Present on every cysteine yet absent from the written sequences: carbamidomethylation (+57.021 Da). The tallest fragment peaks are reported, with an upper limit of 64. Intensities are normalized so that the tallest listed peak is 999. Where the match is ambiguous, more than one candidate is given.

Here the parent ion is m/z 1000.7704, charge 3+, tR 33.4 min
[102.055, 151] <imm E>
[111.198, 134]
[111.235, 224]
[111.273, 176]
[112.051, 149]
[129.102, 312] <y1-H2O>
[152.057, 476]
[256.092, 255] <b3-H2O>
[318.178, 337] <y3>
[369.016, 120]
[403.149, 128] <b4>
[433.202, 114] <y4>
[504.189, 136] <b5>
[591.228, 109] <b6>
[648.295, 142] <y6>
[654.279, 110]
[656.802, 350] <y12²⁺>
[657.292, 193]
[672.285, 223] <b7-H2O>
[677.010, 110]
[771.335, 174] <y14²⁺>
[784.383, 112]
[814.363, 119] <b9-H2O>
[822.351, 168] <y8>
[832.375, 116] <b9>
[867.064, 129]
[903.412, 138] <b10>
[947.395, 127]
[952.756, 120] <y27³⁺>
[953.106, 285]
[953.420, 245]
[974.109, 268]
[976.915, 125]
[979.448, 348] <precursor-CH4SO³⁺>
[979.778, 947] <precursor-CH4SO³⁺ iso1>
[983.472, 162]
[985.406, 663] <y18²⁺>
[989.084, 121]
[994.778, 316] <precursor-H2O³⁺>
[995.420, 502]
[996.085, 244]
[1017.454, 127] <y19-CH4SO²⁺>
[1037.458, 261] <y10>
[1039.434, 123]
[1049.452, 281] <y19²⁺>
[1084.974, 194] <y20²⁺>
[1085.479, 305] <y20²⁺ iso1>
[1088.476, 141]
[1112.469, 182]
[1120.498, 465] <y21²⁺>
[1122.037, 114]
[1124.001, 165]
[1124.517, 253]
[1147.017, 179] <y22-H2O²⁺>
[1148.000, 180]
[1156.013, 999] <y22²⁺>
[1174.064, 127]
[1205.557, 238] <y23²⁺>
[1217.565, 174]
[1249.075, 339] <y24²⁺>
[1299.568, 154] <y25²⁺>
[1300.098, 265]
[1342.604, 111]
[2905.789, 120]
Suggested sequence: GSEETSVAAAKPSEDNDM(+15.99)KTNSSSQDNGK, 0.99
Elemental formula: C116H190N36O55S; Calculated monoisotopic mass: 2999.2898 Da; Precursor error: -0.1 ppm; Bonds covered: 16 of 28; Neutral mass: 2999.289 Da

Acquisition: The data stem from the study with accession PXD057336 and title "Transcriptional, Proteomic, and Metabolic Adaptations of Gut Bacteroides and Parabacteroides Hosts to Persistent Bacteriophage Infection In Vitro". The protein sample was treated with trypsin for digestion. Acquisition: HCD on Orbitrap Exploris 480.